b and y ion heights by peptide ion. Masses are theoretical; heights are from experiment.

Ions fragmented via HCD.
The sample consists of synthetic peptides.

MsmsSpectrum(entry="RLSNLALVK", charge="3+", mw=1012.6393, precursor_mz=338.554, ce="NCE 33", mz_array=np.array([147.113, 180.136, 246.181, 270.192, 357.224, 359.265, 430.302, 471.267, 584.352, 655.389]), intensity_array=np.array([450, 10, 410, 50, 20, 170, 280, 999, 230, 80]), ion=["y(1)", "y(3)++", "y(2)", "b(2)", "b(3)", "y(3)", "y(4)", "b(4)", "b(5)", "b(6)"])

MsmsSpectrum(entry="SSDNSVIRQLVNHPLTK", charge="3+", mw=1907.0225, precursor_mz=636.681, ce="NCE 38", mz_array=np.array([147.113, 175.071, 248.160, 290.098, 355.203, 361.245, 404.141, 458.297, 491.173, 595.356, 603.359, 659.901, 709.399, 752.952, 808.468, 809.973, 867.487, 911.003, 921.552, 987.485, 1049.610, 1100.569, 1313.681]), intensity_array=np.array([140, 310, 430, 50, 10, 120, 20, 999, 20, 70, 40, 110, 160, 140, 90, 100, 130, 40, 20, 70, 20, 20, 40]), ion=["y(1)", "b(2)", "y(2)", "b(3)", "y(6)++", "y(3)", "b(4)", "y(4)", "b(5)", "y(5)", "y(10)++", "y(11)++", "y(6)", "y(13)++", "y(7)", "y(14)++", "y(15)++", "y(16)++", "y(8)", "b(9)", "y(9)", "b(10)", "b(12)"])

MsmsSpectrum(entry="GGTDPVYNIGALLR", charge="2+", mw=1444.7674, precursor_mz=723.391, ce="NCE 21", mz_array=np.array([115.050, 175.119, 216.098, 288.203, 331.125, 401.287, 428.178, 472.324, 527.246, 529.346, 558.332, 615.846, 642.430, 666.370, 690.309, 694.880, 756.473, 804.352, 917.436, 919.536, 974.458, 1018.604, 1045.495, 1115.657, 1158.579, 1230.684, 1271.663]), intensity_array=np.array([10, 70, 50, 60, 310, 70, 50, 50, 210, 290, 999, 170, 100, 30, 150, 20, 220, 30, 80, 250, 10, 50, 20, 380, 20, 20, 20]), ion=["b(2)", "y(1)", "b(3)", "y(2)", "b(4)", "y(3)", "b(5)", "y(4)", "b(6)", "y(5)", "y(10)++", "y(11)++", "y(6)", "y(12)++", "b(7)", "y(13)++", "y(7)", "b(8)", "b(9)", "y(8)", "b(10)", "y(9)", "b(11)", "y(10)", "b(12)", "y(11)", "b(13)"])

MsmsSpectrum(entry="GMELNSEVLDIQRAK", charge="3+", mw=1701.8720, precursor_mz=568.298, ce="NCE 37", mz_array=np.array([147.113, 189.069, 218.150, 318.112, 365.714, 374.251, 422.256, 471.790, 502.310, 579.828, 615.394, 636.849, 693.391, 730.421, 757.912, 843.505, 942.573, 1071.616, 1158.648, 1272.691]), intensity_array=np.array([210, 509, 60, 190, 50, 150, 160, 170, 320, 220, 639, 310, 150, 829, 70, 999, 549, 240, 280, 70]), ion=["y(1)", "b(2)", "y(2)", "b(3)", "y(6)++", "y(3)", "y(7)++", "y(8)++", "y(4)", "y(10)++", "y(5)", "y(11)++", "y(12)++", "y(6)", "y(13)++", "y(7)", "y(8)", "y(9)", "y(10)", "y(11)"])

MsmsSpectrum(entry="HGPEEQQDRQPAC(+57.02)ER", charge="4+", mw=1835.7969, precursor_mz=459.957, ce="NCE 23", mz_array=np.array([175.119, 195.088, 211.095, 232.600, 275.616, 292.140, 304.162, 316.645, 339.646, 387.181, 402.515, 403.675, 421.183, 429.867, 458.725, 461.188, 464.192, 516.238, 535.229, 539.239, 550.226, 567.253, 580.267, 603.268, 632.282, 644.297, 678.284, 687.313, 708.818]), intensity_array=np.array([30, 60, 10, 30, 60, 40, 50, 220, 80, 30, 80, 20, 440, 30, 110, 10, 689, 549, 90, 60, 330, 160, 999, 689, 160, 200, 90, 30, 20]), ion=["y(1)", "b(2)", "b(4)++", "y(3)++", "b(5)++", "b(3)", "y(2)", "y(5)++", "b(6)++", "y(9)+++", "b(10)+++", "b(7)++", "b(4)", "y(10)+++", "y(7)++", "b(8)++", "y(3)", "y(8)++", "y(4)", "b(9)++", "b(5)", "y(14)+++", "y(9)++", "b(10)++", "y(5)", "y(10)++", "b(6)", "b(12)++", "y(11)++"])

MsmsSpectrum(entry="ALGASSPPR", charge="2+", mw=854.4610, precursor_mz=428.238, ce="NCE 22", mz_array=np.array([185.128, 242.150, 272.148, 313.187, 336.177, 369.224, 392.719, 400.219, 456.257, 487.251, 543.289, 614.326, 671.347]), intensity_array=np.array([320, 140, 10, 110, 20, 120, 60, 30, 130, 20, 330, 90, 999]), ion=["b(2)", "b(3)", "y(5)++", "b(4)", "y(7)++", "y(3)", "y(8)++", "b(5)", "y(4)", "b(6)", "y(5)", "y(6)", "y(7)"])

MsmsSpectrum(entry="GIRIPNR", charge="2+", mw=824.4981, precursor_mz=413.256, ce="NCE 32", mz_array=np.array([171.113, 175.119, 250.153, 269.179, 289.162, 327.214, 328.204, 384.746, 386.215, 440.298, 499.299, 537.351, 651.394]), intensity_array=np.array([310, 709, 20, 50, 30, 509, 120, 40, 999, 310, 599, 20, 440]), ion=["b(2)", "y(1)", "y(4)++", "b(5)++", "y(2)", "b(3)", "y(5)++", "y(6)++", "y(3)", "b(4)", "y(4)", "b(5)", "b(6)"])

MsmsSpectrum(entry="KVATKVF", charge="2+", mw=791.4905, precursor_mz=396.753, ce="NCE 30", mz_array=np.array([166.086, 228.171, 264.679, 265.155, 283.171, 299.208, 314.213, 393.250, 400.255, 494.297, 528.350, 565.334, 627.419, 664.403]), intensity_array=np.array([729, 125, 21, 167, 62, 62, 146, 187, 999, 167, 312, 604, 187, 375]), ion=["y(1)", "b(2)", "b(5)++", "y(2)", "y(5)++", "b(3)", "b(6)++", "y(3)", "b(4)", "y(4)", "b(5)", "y(5)", "b(6)", "y(6)"])